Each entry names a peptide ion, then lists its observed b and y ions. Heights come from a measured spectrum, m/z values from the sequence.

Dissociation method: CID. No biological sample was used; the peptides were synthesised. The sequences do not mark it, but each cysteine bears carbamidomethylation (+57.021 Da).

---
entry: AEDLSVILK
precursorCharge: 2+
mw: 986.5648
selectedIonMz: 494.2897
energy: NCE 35
mz: [147.113, 201.087, 236.678, 260.197, 316.114, 336.736, 373.281, 394.250, 429.198, 458.771, 472.349, 516.230, 559.381, 615.298, 672.465, 728.383, 787.492, 841.467, 916.535]
intensity: [1, 26, 1, 4, 14, 1, 6, 1, 7, 2, 6, 3, 25, 2, 15, 3, 100, 4, 1]
annotation: ["y1", "b2", "y4 2+", "y2", "b3", "y6 2+", "y3", "y7 2+", "b4", "y8 2+", "y4", "b5", "y5", "b6", "y6", "b7", "y7", "b8", "y8"]

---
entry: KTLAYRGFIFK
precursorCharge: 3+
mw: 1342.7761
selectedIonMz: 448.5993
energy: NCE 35
mz: [147.113, 172.121, 204.136, 230.150, 289.171, 294.181, 306.181, 343.234, 367.221, 384.232, 407.265, 414.271, 465.763, 469.266, 501.282, 525.808, 554.334, 557.824, 599.343, 608.348, 611.355, 733.436, 767.456, 790.457, 930.520, 937.525, 1001.557, 1050.609, 1114.641]
intensity: [2, 1, 1, 1, 1, 2, 1, 1, 1, 1, 1, 1, 2, 1, 6, 2, 1, 19, 9, 100, 1, 1, 1, 1, 1, 1, 1, 1, 1]
annotation: ["y1", "b3 2+", "y3 2+", "b2", "b5 2+", "y2", "y5 2+", "b3", "b6 2+", "y6 2+", "y3", "b4", "y7 2+", "b8 2+", "y8 2+", "b9 2+", "y4", "y9 2+", "b10 2+", "y10 2+", "y5", "b6", "y6", "b7", "y7", "b8", "y8", "b9", "y9"]

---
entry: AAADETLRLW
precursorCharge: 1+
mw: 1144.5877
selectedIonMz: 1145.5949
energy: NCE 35
mz: [329.146, 458.188, 474.282, 559.236, 587.366, 672.320, 688.414, 817.457, 828.421, 932.484, 941.505, 1003.521, 1074.558]
intensity: [1, 2, 2, 2, 2, 2, 23, 100, 33, 6, 13, 3, 1]
annotation: ["b4", "b5", "y3", "b6", "y4", "b7", "y5", "y6", "b8", "y7", "b9", "y8", "y9"]

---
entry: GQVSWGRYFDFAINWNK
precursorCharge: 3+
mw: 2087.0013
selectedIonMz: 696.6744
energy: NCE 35
mz: [186.087, 224.121, 261.156, 281.143, 285.156, 337.685, 372.188, 373.203, 386.198, 446.737, 447.235, 467.730, 504.251, 541.264, 558.267, 561.278, 577.785, 598.778, 615.289, 659.317, 672.312, 674.362, 707.831, 737.367, 745.399, 764.373, 765.878, 771.390, 858.918, 892.468, 902.434, 934.453, 1007.495, 1015.997, 1081.521, 1154.563, 1196.548, 1317.626, 1343.617, 1414.654, 1527.738, 1641.781]
intensity: [1, 1, 3, 1, 8, 1, 5, 3, 2, 6, 15, 3, 1, 16, 5, 39, 4, 19, 5, 7, 32, 47, 30, 3, 24, 44, 27, 4, 30, 14, 100, 6, 12, 1, 3, 1, 5, 1, 2, 1, 1, 1]
annotation: ["b2", "y3 2+", "y2", "y4 2+", "b3", "y5 2+", "b4", "y6 2+", "b7 2+", "y7 2+", "y3", "b8 2+", "y8 2+", "b9 2+", "b5", "y4", "y9 2+", "b10 2+", "b6", "y10 2+", "b11 2+", "y5", "b12 2+", "y11 2+", "y6", "b13 2+", "y12 2+", "b7", "y13 2+", "y7", "y14 2+", "b8", "y8", "y16 2+", "b9", "y9", "b10", "y10", "b11", "b12", "b13", "b14"]

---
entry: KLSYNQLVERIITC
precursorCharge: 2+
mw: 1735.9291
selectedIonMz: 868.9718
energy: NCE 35
mz: [242.186, 280.096, 329.218, 393.180, 424.237, 492.282, 502.284, 506.264, 538.293, 606.325, 616.343, 623.335, 662.365, 672.885, 729.427, 734.383, 748.382, 779.951, 791.408, 804.924, 847.467, 890.476, 946.536, 1003.560, 1075.578, 1131.619, 1231.679, 1245.662, 1344.763, 1408.725, 1457.848, 1495.757, 1558.895, 1608.841]
intensity: [1, 12, 2, 2, 1, 4, 2, 1, 4, 8, 39, 3, 39, 49, 100, 9, 3, 63, 43, 3, 19, 44, 17, 36, 19, 19, 12, 29, 15, 15, 24, 43, 3, 11]
annotation: ["b2", "y2", "b3", "y3", "b7 2+", "b4", "y8 2+", "y4", "b9 2+", "b5", "b10 2+", "y10 2+", "y5", "b11 2+", "b12 2+", "b6", "y12 2+", "b13 2+", "y6", "y13 2+", "b7", "y7", "b8", "y8", "b9", "y9", "b10", "y10", "b11", "y11", "b12", "y12", "b13", "y13"]

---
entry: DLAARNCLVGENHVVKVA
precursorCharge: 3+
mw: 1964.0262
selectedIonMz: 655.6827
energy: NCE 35
mz: [189.123, 229.118, 258.181, 264.150, 300.155, 317.218, 321.172, 326.711, 371.193, 383.732, 401.187, 416.287, 448.253, 457.729, 476.764, 507.263, 515.355, 526.298, 527.294, 535.774, 582.840, 600.296, 641.337, 725.846, 766.457, 775.381, 797.928, 801.367, 824.915, 833.446, 868.965, 888.962, 895.500, 914.451, 925.507, 938.497, 952.521, 1013.520, 1051.589, 1070.541, 1164.674, 1199.584, 1313.627, 1438.747, 1450.686, 1549.754]
intensity: [1, 3, 1, 1, 2, 6, 1, 1, 1, 4, 6, 5, 1, 10, 4, 5, 4, 4, 3, 2, 3, 1, 7, 29, 7, 46, 4, 8, 100, 17, 21, 72, 2, 13, 1, 2, 14, 9, 5, 1, 1, 3, 3, 1, 1, 1]
annotation: ["y2", "b2", "y5 2+", "b5 2+", "b3", "y3", "b6 2+", "y6 2+", "b4", "y7 2+", "b7 2+", "y4", "y8 2+", "b8 2+", "y9 2+", "b9 2+", "y5", "y10 2+", "b5", "b10 2+", "y11 2+", "b11 2+", "b6", "b13 2+", "y7", "b14 2+", "y14 2+", "b7", "b15 2+", "y15 2+", "y16 2+", "b16 2+", "y8", "b8", "y17 2+", "b17 2+", "y9", "b9", "y10", "b10", "y11", "b11", "b12", "y13", "b13", "b14"]

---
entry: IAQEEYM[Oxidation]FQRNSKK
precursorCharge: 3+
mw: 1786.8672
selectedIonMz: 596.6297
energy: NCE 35
mz: [185.128, 275.208, 313.187, 316.696, 362.240, 442.230, 454.259, 476.283, 527.777, 571.272, 609.308, 632.384, 656.803, 673.830, 713.825, 734.336, 738.351, 757.341, 760.442, 802.380, 821.388, 837.899, 881.371, 907.511, 1028.439, 1054.546, 1312.599, 1513.674]
intensity: [4, 1, 4, 1, 1, 2, 1, 1, 3, 3, 6, 1, 1, 16, 1, 1, 48, 7, 1, 100, 4, 55, 1, 1, 2, 1, 1, 1]
annotation: ["b2", "y2", "b3", "y5 2+", "y3", "b4", "y7 2+", "y4", "y8 2+", "b5", "y9 2+", "y5", "b10 2+", "y10 2+", "b11 2+", "b6", "y11 2+", "b12 2+", "y6", "y12 2+", "b13 2+", "y13 2+", "b7", "y7", "b8", "y8", "b10", "b12"]

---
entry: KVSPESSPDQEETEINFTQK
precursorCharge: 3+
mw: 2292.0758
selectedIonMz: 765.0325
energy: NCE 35
mz: [228.171, 262.147, 271.153, 275.171, 315.203, 319.169, 358.185, 375.711, 376.219, 406.711, 412.255, 440.232, 464.225, 490.756, 523.287, 528.254, 541.298, 555.277, 592.775, 619.799, 628.330, 637.330, 657.296, 683.828, 707.820, 715.362, 741.341, 750.414, 772.342, 789.868, 812.415, 828.884, 833.384, 876.900, 879.457, 885.905, 927.442, 941.421, 959.439, 980.505, 989.947, 1009.963, 1033.464, 1055.500, 1073.992, 1109.547, 1184.543, 1238.590, 1313.586, 1366.649, 1414.633, 1481.675, 1543.676, 1578.728, 1656.760, 1752.792, 1770.803, 1917.871]
intensity: [1, 1, 1, 5, 12, 1, 1, 2, 35, 1, 1, 2, 1, 9, 37, 9, 13, 5, 17, 7, 17, 100, 47, 5, 23, 38, 7, 90, 12, 25, 2, 89, 18, 23, 44, 44, 13, 5, 79, 53, 22, 29, 8, 13, 52, 17, 13, 5, 8, 1, 2, 1, 1, 1, 1, 1, 1, 1]
annotation: ["b2", "y4 2+", "b5 2+", "y2", "b3", "y5 2+", "b7 2+", "y6 2+", "y3", "b8 2+", "b4", "y7 2+", "b9 2+", "y8 2+", "y4", "b10 2+", "b5", "y9 2+", "b11 2+", "y10 2+", "b6", "y5", "b12 2+", "y11 2+", "b13 2+", "b7", "y12 2+", "y6", "b14 2+", "y13 2+", "b8", "b15 2+", "y14 2+", "y15 2+", "y7", "b16 2+", "b9", "y16 2+", "b17 2+", "y8", "y17 2+", "b18 2+", "y18 2+", "b10", "b19 2+", "y9", "b11", "y10", "b12", "y11", "b13", "y12", "b14", "y13", "b15", "y15", "b16", "b17"]

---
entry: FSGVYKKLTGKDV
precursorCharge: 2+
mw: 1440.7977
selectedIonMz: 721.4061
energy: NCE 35
mz: [233.113, 235.108, 292.129, 361.208, 391.198, 405.729, 418.230, 444.779, 462.271, 519.277, 526.311, 541.306, 554.261, 575.845, 604.356, 605.353, 632.361, 647.872, 662.867, 682.356, 760.456, 810.451, 888.551, 923.535, 1024.583, 1051.615, 1081.604, 1150.683, 1207.704, 1209.699, 1294.737, 1324.726]
intensity: [1, 2, 6, 3, 5, 1, 6, 1, 1, 8, 7, 1, 4, 5, 35, 100, 13, 17, 58, 3, 16, 6, 16, 12, 13, 30, 5, 1, 4, 1, 1, 1]
annotation: ["y2", "b2", "b3", "y3", "b4", "b7 2+", "y4", "y8 2+", "b8 2+", "y5", "y9 2+", "b10 2+", "b5", "y10 2+", "y11 2+", "b11 2+", "y6", "y12 2+", "b12 2+", "b6", "y7", "b7", "y8", "b8", "b9", "y9", "b10", "y10", "y11", "b11", "y12", "b12"]

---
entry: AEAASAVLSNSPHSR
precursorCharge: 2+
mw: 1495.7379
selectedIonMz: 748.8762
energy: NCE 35
mz: [262.151, 272.124, 343.161, 399.210, 430.193, 449.230, 496.263, 498.765, 501.230, 534.283, 577.799, 583.295, 600.299, 613.318, 618.304, 648.836, 661.820, 697.338, 713.358, 713.383, 784.370, 800.415, 897.454, 914.458, 996.522, 1001.490, 1067.559, 1098.543, 1154.591, 1225.628, 1235.601, 1296.666, 1322.634]
intensity: [6, 6, 4, 4, 3, 1, 57, 1, 15, 2, 8, 39, 22, 11, 1, 19, 1, 36, 24, 24, 98, 7, 100, 6, 51, 29, 23, 1, 23, 2, 12, 2, 6]
annotation: ["y2", "b3", "b4", "y3", "b5", "y8 2+", "y4", "y9 2+", "b6", "y10 2+", "y11 2+", "y5", "b7", "y12 2+", "b13 2+", "y13 2+", "b14 2+", "y6", "y14 2+", "b8", "y7", "b9", "y8", "b10", "y9", "b11", "y10", "b12", "y11", "y12", "b13", "y13", "b14"]

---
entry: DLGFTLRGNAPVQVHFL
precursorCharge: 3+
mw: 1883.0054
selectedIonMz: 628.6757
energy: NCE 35
mz: [208.618, 229.118, 258.152, 279.170, 286.140, 322.182, 402.224, 416.229, 420.242, 433.208, 455.761, 487.756, 515.298, 523.275, 534.256, 541.293, 571.801, 619.344, 621.336, 643.356, 647.340, 675.886, 685.365, 726.410, 734.899, 742.425, 799.944, 803.428, 803.441, 828.454, 839.477, 860.462, 876.963, 910.515, 974.505, 1024.557, 1045.542, 1081.579, 1142.595, 1241.664]
intensity: [1, 7, 1, 1, 5, 1, 1, 2, 25, 6, 4, 3, 7, 23, 3, 1, 3, 11, 1, 3, 2, 11, 2, 42, 1, 3, 14, 3, 3, 100, 21, 1, 2, 1, 1, 1, 8, 1, 1, 1]
annotation: ["y3 2+", "b2", "y4 2+", "y2", "b3", "y5 2+", "b7 2+", "y3", "y7 2+", "b4", "y8 2+", "b9 2+", "y4", "b10 2+", "b5", "y10 2+", "b11 2+", "y11 2+", "b12 2+", "y5", "b6", "y12 2+", "b13 2+", "y13 2+", "b14 2+", "y6", "y14 2+", "b15 2+", "b7", "y15 2+", "y7", "b8", "b16 2+", "y8", "b9", "y9", "b10", "y10", "b11", "b12"]

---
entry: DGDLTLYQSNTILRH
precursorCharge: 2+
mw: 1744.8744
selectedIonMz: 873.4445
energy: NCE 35
mz: [288.083, 312.178, 401.167, 425.262, 502.214, 538.346, 566.299, 615.298, 622.841, 639.394, 673.365, 729.907, 753.437, 778.362, 787.420, 795.910, 815.931, 840.469, 906.420, 968.527, 993.452, 1107.495, 1131.591, 1208.543, 1244.675, 1321.627, 1345.722, 1434.711, 1458.806, 1573.833, 1590.812]
intensity: [8, 10, 6, 14, 10, 10, 5, 9, 13, 12, 22, 28, 16, 14, 9, 3, 62, 57, 4, 65, 3, 3, 100, 5, 33, 3, 16, 3, 1, 2, 29]
annotation: ["b3", "y2", "b4", "y3", "b5", "y4", "y9 2+", "b6", "y10 2+", "y5", "y11 2+", "y12 2+", "y6", "b7", "y13 2+", "b14 2+", "y14 2+", "y7", "b8", "y8", "b9", "b10", "y9", "b11", "y10", "b12", "y11", "b13", "y12", "y13", "b14"]

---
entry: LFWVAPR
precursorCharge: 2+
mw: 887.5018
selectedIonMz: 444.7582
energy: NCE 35
mz: [175.119, 261.160, 272.172, 314.682, 343.209, 388.216, 442.277, 546.307, 617.345, 628.357, 714.397, 775.425]
intensity: [2, 44, 8, 26, 26, 3, 1, 13, 5, 100, 1, 2]
annotation: ["y1", "b2", "y2", "y5 2+", "y3", "y6 2+", "y4", "b4", "b5", "y5", "b6", "y6"]

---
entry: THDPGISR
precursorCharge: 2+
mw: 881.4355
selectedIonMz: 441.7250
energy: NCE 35
mz: [175.119, 226.100, 239.114, 262.151, 311.153, 354.141, 375.235, 391.201, 432.257, 451.194, 508.215, 529.309, 621.299, 644.336, 708.331]
intensity: [7, 1, 59, 4, 1, 58, 2, 21, 39, 1, 2, 100, 1, 64, 1]
annotation: ["y1", "b4 2+", "b2", "y2", "b6 2+", "b3", "y3", "y7 2+", "y4", "b4", "b5", "y5", "b6", "y6", "b7"]